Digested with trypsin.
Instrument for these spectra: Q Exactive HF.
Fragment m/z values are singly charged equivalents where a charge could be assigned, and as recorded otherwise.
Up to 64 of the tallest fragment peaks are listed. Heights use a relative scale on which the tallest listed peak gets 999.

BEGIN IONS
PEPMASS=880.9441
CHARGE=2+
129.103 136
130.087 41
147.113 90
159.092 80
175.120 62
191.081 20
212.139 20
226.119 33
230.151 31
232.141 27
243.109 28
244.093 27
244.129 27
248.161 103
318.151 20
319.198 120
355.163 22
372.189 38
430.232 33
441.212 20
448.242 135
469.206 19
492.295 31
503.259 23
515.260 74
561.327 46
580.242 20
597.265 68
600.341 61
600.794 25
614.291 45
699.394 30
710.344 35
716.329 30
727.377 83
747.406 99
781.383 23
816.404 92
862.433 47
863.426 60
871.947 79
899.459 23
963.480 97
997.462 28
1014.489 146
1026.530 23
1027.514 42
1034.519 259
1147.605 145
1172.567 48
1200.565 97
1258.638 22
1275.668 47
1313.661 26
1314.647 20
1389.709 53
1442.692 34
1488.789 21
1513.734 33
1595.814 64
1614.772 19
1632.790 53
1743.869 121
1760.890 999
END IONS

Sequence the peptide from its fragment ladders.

Given a precursor m/z of 880.9441 and a charge of 2+, the neutral mass equals 1759.874 Da.

y-ion ladder, read starting at the C-terminus, from H2O plus a proton (19.018):
y1 147.113: +128.095 = K
y2 248.161: +101.048 = T
y3 319.198: +71.037 = A
y4 448.242: +129.044 = E
y5 561.327: +113.085 = L/I
y6 747.406: +186.079 = W
y7 862.433: +115.027 = D
y8 963.480: +101.047 = T
y9 1034.519: +71.039 = A
y10 1147.605: +113.086 = L/I
y11 1275.668: +128.063 = Q
y12 1389.709: +114.041 = N
y14 1632.790: +243.081 = a gap consistent with D + Q, or E + N, or G + W
Intact peptide (MH+) less the final y ion: 128.09 = K

b series | from N-terminus | start H+ (1.007):
b2 244.129: +243.122 = a gap consistent with D + K, or R + S
b3 372.189: +128.060 = Q
b5 614.291: +242.102 = a gap consistent with N + Q
b6 727.377: +113.086 = L/I
b8 899.459: +172.082 = a gap consistent with A + T
b9 1014.489: +115.030 = D
b10 1200.565: +186.076 = W
b11 1313.661: +113.096 = L/I
b12 1442.692: +129.031 = E
b13 1513.734: +71.042 = A
b14 1614.772: +101.038 = T
MH+ less water exceeds the last b ion by 128.10, corresponding to K

From b 244.129, y 1632.790 and the neutral mass: 115.03 = D

Peptide match KDQNQIATDWIEATK; calc. mass 1759.874 Da. The mass differences alone cannot distinguish L from I.

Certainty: firm
Fragment matches: 1760.890 [parent+] | 1034.519 [y9+] | 1014.489 [b9+] | 1147.605 [y10+] | 129.103 [y1-H2O+] | 448.242 [y4+] | 319.198 [y3+] | 248.161 [y2+] | 747.406 [y6+] | 1200.565 [b10+] | 963.480 [y8+] | 147.113 [y1+] | 727.377 [b6+] | 159.092 [W immonium] | 871.947 [parent-H2O++] | 597.265 [b5-NH3+] | 1389.709 [y12+] | 1632.790 [y14+] | 1172.567 [a10+] | 862.433 [y7+] | 1275.668 [y11+] | 561.327 [y5+] | 614.291 [b5+] | 130.087 [y1-NH3+] | 372.189 [b3+] | 710.344 [b6-NH3+] | 1442.692 [b12+] | 1513.734 [b13+] | 430.232 [y4-H2O+] | 226.119 [b2-H2O+] | 230.151 [y2-H2O+] | 997.462 [b9-NH3+] | 243.109 [int. QN] | 244.129 [b2+] | 244.093 [int. DQ] | 1313.661 [b11+] | 600.794 [b10++] | 781.383 [b7-NH3+] | 899.459 [b8+] | 1258.638 [y11-NH3+] | 355.163 [b3-NH3+] | 1614.772 [b14+] | 469.206 [b4-NH3+]